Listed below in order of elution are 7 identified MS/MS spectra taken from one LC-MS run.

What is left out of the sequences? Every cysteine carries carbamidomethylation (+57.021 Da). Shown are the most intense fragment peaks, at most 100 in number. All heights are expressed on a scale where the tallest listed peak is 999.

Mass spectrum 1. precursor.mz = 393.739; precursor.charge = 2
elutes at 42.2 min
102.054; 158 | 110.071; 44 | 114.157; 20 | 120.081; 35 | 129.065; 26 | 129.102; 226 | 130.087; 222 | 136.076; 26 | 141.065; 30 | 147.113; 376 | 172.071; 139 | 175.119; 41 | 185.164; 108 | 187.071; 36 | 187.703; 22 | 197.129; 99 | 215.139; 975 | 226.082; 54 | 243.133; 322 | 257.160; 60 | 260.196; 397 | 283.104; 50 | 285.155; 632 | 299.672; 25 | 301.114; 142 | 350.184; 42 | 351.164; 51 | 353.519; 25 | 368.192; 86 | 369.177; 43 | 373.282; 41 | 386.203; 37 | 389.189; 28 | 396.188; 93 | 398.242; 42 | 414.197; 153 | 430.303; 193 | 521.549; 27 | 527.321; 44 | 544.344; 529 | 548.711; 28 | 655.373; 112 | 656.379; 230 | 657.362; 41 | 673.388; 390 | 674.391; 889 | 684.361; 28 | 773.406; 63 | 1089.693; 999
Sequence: LENGLIK (confidence 99%)
Peak identities:
147.11  y1+
260.20  y2+
373.28  y3+
430.30  y4+
544.34  y5+
673.39  y6+
243.13  b2+
414.20  b4+
129.10  y1-H2O+
130.09  y1-NH3+
527.32  y5-NH3+
655.37  y6-H2O+
396.19  b4-H2O+
215.14  a2+
386.20  a4+
172.07  int NG
283.10  int ENG-H2O
285.16  int NGL
301.11  int ENG
398.24  int NGLI
102.05  Imm-E

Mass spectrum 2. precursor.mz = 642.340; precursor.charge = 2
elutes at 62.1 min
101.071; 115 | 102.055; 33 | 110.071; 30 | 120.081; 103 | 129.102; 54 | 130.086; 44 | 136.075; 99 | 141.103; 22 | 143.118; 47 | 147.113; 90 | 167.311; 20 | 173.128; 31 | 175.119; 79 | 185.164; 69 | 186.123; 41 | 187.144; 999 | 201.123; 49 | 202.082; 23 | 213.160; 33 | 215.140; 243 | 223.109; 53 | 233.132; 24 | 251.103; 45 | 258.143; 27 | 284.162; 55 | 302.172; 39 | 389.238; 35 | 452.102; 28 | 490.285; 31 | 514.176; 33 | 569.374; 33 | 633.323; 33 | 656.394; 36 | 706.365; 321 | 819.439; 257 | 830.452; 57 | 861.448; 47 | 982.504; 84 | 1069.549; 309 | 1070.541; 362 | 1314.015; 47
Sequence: TLSYISETLEK (confidence 99%)
Peak identities:
147.11  y1+
389.24  y3+
490.29  y4+
706.37  y6+
819.44  y7+
982.50  y8+
1069.55  y9+
215.14  b2+
302.17  b3+
129.10  y1-H2O+
130.09  y1-NH3+
258.14  y2-H2O+
284.16  b3-H2O+
187.14  a2+
633.32  parent-H2O++
173.13  int LS-CO
201.12  int LS
223.11  int SY-CO
251.10  int SY
102.06  Imm-E
136.08  Imm-Y

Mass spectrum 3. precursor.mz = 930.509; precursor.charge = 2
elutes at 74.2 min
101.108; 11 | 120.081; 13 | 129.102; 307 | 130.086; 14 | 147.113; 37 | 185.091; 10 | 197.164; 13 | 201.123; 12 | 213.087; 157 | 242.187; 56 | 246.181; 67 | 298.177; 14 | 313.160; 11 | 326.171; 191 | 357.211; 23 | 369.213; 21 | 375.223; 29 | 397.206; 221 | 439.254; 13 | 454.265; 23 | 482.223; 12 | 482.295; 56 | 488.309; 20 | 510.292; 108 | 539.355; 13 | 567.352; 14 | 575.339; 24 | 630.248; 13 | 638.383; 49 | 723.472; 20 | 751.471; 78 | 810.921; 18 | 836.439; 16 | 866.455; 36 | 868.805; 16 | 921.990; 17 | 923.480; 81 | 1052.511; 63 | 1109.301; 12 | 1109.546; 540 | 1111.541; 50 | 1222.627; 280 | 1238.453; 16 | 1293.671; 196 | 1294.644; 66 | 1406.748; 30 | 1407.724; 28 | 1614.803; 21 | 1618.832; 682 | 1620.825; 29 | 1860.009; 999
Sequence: KLPDIAIGESNFSLEVK (confidence 99%)
Peak identities:
147.11  y1+
246.18  y2+
375.22  y3+
488.31  y4+
575.34  y5+
836.44  y7+
923.48  y8+
1052.51  y9+
1109.55  y10+
1222.63  y11+
1293.67  y12+
1406.75  y13+
1618.83  y15+
866.46  y16++
242.19  b2+
454.27  b4+
567.35  b5+
638.38  b6+
751.47  b7+
129.10  y1-H2O+
130.09  y1-NH3+
357.21  y3-H2O+
101.11  a1+
539.36  a5+
723.47  a7+
921.99  parent-NH3++
1860.01  parent+
185.09  int PD-CO
201.12  int SL
213.09  int PD
326.17  int LPD
397.21  int PDIA
439.25  int LPDI
510.29  int PDIAI
120.08  Imm-F

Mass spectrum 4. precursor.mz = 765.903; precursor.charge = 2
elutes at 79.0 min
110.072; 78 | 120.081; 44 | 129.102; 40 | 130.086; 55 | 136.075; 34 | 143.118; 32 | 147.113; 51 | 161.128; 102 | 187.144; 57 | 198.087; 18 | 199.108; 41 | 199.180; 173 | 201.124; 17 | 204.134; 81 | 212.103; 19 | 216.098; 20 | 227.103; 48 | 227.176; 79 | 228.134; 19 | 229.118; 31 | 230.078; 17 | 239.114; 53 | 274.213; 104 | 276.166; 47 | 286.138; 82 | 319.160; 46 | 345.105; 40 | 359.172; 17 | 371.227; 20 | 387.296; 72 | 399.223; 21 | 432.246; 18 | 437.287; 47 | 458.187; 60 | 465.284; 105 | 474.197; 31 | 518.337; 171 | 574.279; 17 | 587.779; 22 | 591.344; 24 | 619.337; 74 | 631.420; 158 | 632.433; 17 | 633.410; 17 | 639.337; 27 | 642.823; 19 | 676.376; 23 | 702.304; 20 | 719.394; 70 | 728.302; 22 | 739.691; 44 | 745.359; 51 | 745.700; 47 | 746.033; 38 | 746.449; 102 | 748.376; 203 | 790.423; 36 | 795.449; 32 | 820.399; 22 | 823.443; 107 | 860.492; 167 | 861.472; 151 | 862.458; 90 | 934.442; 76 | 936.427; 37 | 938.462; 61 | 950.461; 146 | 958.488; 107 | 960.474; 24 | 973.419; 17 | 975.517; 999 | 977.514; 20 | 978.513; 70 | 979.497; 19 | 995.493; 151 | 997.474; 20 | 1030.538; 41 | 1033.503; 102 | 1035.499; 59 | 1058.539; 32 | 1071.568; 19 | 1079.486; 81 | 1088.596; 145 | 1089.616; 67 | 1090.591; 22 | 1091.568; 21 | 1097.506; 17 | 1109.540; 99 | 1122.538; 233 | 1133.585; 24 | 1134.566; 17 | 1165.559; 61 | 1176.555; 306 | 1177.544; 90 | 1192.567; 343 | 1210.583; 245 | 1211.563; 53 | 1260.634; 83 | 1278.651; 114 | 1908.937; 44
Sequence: GLDLVVNAMNIDTR (confidence 90%)
Peak identities:
276.17  y2+
820.40  y7+
934.44  y8+
1033.50  y9+
286.14  b3+
399.22  b4+
143.12  a2+
371.23  a4+

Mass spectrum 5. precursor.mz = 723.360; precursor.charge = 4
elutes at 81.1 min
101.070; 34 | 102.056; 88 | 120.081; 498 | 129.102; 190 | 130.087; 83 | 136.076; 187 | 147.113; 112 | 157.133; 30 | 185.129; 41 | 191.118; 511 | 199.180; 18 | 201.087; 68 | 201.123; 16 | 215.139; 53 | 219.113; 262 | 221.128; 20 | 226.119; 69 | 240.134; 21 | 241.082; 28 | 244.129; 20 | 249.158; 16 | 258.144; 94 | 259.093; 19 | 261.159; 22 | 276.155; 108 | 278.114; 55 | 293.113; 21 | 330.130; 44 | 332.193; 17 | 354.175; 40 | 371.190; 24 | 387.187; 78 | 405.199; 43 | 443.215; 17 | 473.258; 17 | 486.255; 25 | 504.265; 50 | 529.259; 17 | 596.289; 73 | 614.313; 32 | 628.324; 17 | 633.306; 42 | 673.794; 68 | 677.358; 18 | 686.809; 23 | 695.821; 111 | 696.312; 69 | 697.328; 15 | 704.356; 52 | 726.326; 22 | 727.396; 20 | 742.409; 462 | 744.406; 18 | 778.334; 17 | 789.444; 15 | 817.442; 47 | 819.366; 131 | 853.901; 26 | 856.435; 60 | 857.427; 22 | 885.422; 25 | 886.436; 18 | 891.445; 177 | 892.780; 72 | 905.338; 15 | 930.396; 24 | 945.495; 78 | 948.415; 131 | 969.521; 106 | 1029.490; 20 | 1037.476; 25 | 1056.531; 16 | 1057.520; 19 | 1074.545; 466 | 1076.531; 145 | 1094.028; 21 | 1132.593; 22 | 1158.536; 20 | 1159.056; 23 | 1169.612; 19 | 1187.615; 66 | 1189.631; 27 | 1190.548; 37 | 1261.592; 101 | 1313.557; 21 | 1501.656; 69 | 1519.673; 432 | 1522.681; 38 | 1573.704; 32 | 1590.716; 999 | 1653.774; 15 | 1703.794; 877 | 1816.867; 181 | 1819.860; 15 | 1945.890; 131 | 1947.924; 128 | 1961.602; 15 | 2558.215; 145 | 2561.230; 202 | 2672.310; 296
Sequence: AFIDKELQEILAEEANKEGEEVEEK (confidence 99%)
Peak identities:
147.11  y1+
276.16  y2+
405.20  y3+
504.27  y4+
633.31  y5+
819.37  y7+
948.42  y8+
1076.53  y9+
1190.55  y10+
1261.59  y11+
695.82  y12++
1519.67  y13+
1590.72  y14+
1703.79  y15+
1816.87  y16+
1945.89  y17+
1037.48  y18++
1094.03  y19++
1158.54  y20++
2672.31  y23+
891.45  y23+++
219.11  b2+
332.19  b3+
704.36  b6+
817.44  b7+
945.50  b8+
473.26  b8++
1074.55  b9+
1187.62  b10+
129.10  y1-H2O+
130.09  y1-NH3+
258.14  y2-H2O+
387.19  y3-H2O+
486.26  y4-H2O+
930.40  y8-H2O+
686.81  y12-H2O++
1501.66  y13-H2O+
1573.70  y14-NH3+
1056.53  b9-H2O+
1057.52  b9-NH3+
529.26  b9-NH3++
1169.61  b10-H2O+
191.12  a2+
789.44  a7+
157.13  int LA-CO
185.13  int LA
201.09  int AE
241.08  int EE-H2O
244.13  int DK
259.09  int EE
261.16  int FI
330.13  int AEE
371.19  int ELQ
443.22  int LAEE
101.07  Imm-Q
102.06  Imm-E
120.08  Imm-F

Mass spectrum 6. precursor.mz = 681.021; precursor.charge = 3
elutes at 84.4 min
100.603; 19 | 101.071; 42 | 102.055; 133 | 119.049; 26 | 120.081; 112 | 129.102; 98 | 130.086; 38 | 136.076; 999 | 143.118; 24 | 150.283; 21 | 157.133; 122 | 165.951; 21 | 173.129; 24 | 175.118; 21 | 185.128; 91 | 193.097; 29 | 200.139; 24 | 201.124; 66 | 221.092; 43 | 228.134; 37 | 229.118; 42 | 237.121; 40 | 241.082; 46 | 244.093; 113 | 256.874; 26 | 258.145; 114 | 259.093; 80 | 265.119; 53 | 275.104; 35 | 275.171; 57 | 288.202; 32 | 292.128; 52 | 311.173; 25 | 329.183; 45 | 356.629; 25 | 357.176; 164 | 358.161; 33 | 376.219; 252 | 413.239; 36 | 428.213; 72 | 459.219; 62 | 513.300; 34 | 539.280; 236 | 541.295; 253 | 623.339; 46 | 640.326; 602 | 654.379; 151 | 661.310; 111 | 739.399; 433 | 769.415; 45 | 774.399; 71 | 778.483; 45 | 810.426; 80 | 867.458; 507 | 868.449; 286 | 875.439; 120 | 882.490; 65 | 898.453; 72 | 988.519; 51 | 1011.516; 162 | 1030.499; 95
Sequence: IAIDQIVEEYGAVTYTQK (confidence 99%)
Peak identities:
275.17  y2+
376.22  y3+
539.28  y4+
640.33  y5+
739.40  y6+
810.43  y7+
867.46  y8+
185.13  b2+
413.24  b4+
541.30  b5+
654.38  b6+
882.49  b8+
1011.52  b9+
129.10  y1-H2O+
130.09  y1-NH3+
258.15  y2-NH3+
157.13  a2+
513.30  a5+
173.13  int VT-CO
193.10  int YG-CO
201.12  int VT
221.09  int YG
228.13  int GAV
229.12  int ID
237.12  int TY-CO
241.08  int EE-H2O
244.09  int DQ
259.09  int EE
265.12  int TY
292.13  int YGA
329.18  int GAVT
357.18  int IDQ
358.16  int VEE
428.21  int AIDQ
101.07  Imm-Q
102.06  Imm-E
136.08  Imm-Y

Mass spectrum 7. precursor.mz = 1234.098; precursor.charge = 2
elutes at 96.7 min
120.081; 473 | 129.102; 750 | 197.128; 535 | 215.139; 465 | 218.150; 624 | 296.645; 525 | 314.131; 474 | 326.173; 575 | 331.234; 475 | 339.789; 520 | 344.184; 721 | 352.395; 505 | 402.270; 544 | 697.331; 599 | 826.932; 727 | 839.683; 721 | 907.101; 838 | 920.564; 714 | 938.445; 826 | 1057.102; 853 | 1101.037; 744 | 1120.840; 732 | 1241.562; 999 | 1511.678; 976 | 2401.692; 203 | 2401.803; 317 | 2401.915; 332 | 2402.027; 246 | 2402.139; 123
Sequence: LTELEEQLNALQM(+15.99)EYDEALAK (confidence 90%)
Peak identities:
218.15  y2+
331.23  y3+
402.27  y4+
938.45  y8+
215.14  b2+
344.18  b3+
129.10  y1-H2O+
197.13  b2-H2O+
326.17  b3-H2O+
697.33  b6-H2O+

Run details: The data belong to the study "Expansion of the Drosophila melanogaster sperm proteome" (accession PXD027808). The sample was prepared from Drosophila melanogaster. Conditions of this sample: strain: w1118; material: sperm from seminal vesicles; time: 7 days old; medium: cornmeal medium. The protease here was trypsin. Instrument = Q Exactive.